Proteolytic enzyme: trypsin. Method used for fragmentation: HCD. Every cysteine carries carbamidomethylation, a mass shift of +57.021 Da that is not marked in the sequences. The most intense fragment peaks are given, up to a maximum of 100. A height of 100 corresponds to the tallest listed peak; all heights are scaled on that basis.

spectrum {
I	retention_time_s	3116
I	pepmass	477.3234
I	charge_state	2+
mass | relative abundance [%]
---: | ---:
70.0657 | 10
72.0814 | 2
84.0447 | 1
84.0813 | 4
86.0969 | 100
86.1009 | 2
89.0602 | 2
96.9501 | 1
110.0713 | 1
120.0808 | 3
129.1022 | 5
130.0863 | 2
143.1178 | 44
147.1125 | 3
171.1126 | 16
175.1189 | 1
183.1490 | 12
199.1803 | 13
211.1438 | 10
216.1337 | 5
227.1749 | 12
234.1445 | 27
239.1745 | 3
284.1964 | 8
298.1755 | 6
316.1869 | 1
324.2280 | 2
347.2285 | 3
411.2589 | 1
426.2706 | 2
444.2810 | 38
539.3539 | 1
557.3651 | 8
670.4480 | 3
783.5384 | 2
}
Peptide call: GLLLIPISK
Confidence: 99%
Modified residues: none | Chemical formula: C46H84N10O11 | Calculated mass: 952.6321 Da | Error: +0.2 ppm | Cleavages seen: 7 of 8 | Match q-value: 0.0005 | Neutral mass: 952.632 Da | Residues whose order the peaks leave open: G1-L2
Fragment matches: y(1) (147.1125) | y(2) (234.1445) | y(3) (347.2285) | y(4) (444.2810) | y(5) (557.3651) | y(6) (670.4480) | y(7) (783.5384) | b(2) (171.1126) | b(3) (284.1964) | y(1)-H2O (129.1022) | y(1)-NH3 (130.0863) | y(2)-H2O (216.1337) | y(4)-H2O (426.2706) | y(5)-H2O (539.3539) | a(2) (143.1178) | internal-IP-CO (183.1490) | internal-LL-CO (199.1803) | internal-IP (211.1438) | internal-LL (227.1749) | internal-PIS (298.1755) | internal-LIP (324.2280) | internal-IPIS (411.2589) | imm(P) (70.0657) | imm(K-NH3) (84.0813) | imm(L/I) (86.0969)